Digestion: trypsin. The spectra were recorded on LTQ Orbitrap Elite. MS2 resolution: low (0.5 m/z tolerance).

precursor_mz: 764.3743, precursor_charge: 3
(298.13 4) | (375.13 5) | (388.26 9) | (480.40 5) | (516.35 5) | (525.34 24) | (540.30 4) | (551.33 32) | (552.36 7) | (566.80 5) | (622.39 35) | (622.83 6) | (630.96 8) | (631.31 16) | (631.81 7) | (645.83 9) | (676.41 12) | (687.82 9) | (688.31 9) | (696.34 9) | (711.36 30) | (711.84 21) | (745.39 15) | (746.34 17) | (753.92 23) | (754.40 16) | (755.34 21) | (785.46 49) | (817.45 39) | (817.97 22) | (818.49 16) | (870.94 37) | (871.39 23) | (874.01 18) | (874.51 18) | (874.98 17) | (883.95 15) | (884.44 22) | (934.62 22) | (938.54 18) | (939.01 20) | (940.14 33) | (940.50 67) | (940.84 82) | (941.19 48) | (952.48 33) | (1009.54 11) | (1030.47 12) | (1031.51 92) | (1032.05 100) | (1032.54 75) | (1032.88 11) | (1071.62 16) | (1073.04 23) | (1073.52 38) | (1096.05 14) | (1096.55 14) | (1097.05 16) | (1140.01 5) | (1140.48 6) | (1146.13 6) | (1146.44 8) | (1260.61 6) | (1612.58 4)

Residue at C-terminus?
K = lysine.

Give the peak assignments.
y_3	388.26
y_4	551.33
y_6	785.46
y_8	1030.47
y_10	1260.61
y_10^2+	630.96
y_11^2+	696.34
y_14^2+	883.95
y_15^2+	940.84
b_4	525.34
b_8	1031.51
b_9^2+	566.80
b_11^2+	688.31
b_12^2+	753.92
b_14^2+	870.94
b_15^2+	952.48
b_2-NH3	298.13
y_5 or b_5	622.39
b_17^2+ or y_17-H2O^2+	1073.04
y_4 isotope	552.36

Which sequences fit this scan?
KWPIPMFMTENMYAYLQK - 99%

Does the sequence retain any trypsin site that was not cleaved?
Yes; the enzyme missed 1, after K1.

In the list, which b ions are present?
b4, b8, b9, b11, b12, b14 and b15.

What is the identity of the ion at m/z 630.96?
At m/z 630.96: y_10^2+, corresponding to the last 10 residues (TENMYAYLQK), charge 2+.

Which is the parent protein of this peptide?
Cytochrome ubiquinol oxidase subunit II (BAE27_09440, A0A1E7YLY3), residues 298 to 315; it is shared, with other genes numbering 1.